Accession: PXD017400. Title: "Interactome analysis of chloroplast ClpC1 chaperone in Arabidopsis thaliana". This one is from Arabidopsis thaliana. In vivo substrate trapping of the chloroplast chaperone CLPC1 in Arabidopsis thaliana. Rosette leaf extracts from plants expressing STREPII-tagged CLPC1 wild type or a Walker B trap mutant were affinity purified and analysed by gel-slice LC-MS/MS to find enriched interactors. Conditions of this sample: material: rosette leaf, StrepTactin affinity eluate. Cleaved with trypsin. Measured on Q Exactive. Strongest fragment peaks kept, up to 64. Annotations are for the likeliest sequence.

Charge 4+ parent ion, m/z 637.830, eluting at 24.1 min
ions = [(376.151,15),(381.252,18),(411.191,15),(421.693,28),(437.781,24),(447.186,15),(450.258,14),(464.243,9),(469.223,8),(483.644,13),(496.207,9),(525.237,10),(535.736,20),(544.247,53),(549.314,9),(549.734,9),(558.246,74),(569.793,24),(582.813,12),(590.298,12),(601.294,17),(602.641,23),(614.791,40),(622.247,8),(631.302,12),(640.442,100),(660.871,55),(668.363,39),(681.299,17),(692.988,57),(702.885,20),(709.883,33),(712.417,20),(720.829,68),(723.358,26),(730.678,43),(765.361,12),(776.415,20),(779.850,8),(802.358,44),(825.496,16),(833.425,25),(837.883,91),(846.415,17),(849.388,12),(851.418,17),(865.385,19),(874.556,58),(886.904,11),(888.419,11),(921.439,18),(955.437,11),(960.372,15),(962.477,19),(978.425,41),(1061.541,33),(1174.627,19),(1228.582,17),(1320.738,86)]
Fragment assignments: 376.151 -> internal PDY, 381.252 -> internal PAIV, 437.781 -> y8++, 447.186 -> internal PDYA, 469.223 -> internal YAPH, 549.734 -> b10-NH3++, 558.246 -> b10++, 614.791 -> b11++, 622.247 -> b5-NH3, 640.442 -> y6, 660.871 -> y12++, 681.299 -> internal PDYAPH, 692.988 -> b19+++, 720.829 -> b13++, 730.678 -> b20+++, 802.358 -> b14++, 837.883 -> b15++, 874.556 -> y8, 978.425 -> b9, 1228.582 -> b11, 1320.738 -> y12
Plausible peptides:
* C(pam)VHNNPQGGHLPDYAPHPAIVLK: very weak
Measured neutral mass: 2547.291 Da